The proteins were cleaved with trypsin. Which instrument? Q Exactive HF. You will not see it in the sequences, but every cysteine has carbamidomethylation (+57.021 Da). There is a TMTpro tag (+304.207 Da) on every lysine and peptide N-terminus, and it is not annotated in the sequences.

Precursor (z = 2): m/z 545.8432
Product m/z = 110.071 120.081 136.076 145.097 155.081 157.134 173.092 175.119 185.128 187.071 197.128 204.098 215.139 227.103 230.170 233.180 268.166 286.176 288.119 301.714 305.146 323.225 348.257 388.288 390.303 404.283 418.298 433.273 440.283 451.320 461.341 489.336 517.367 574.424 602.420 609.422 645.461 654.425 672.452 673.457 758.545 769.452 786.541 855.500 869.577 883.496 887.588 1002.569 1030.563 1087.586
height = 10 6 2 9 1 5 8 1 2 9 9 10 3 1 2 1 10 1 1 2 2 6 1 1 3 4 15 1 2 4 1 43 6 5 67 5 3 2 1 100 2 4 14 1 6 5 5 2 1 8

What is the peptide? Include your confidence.
LAIAITAN (near certain)

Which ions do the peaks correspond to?
204.098 y2, 305.146 y3, 418.298 b1, 489.336 b2, 602.420 b3, 673.457 b4, 786.541 b5, 887.588 b6, 187.071 y2-NH3, 288.119 y3-NH3, 869.577 b6-H2O, 390.303 a1, 461.341 a2, 574.424 a3, 645.461 a4, 758.545 a5, 145.097 int TA-CO, 155.081 int TA-H2O, 157.134 int AI-CO, 173.092 int TA, 185.128 int AI, 197.128 int IT-H2O, 215.139 int IT, 268.166 int AIT-H2O, 286.176 int AIT